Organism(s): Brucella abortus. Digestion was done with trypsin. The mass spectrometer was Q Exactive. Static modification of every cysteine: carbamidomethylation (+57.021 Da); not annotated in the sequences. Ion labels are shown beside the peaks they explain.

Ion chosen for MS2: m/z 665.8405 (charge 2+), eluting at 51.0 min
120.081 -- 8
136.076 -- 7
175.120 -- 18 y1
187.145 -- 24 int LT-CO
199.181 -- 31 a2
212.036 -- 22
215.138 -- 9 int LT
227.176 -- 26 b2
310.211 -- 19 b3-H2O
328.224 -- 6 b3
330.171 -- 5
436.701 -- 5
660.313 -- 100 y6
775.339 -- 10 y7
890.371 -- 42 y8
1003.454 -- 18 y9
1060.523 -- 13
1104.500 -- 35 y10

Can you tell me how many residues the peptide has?
A total of 12 residues.

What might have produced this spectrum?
{"LLTLDDPAMADR": "confident"}

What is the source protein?
Single-stranded-DNA-specific exonuclease RecJ (recJ, Q57CM5), residues 321 to 332.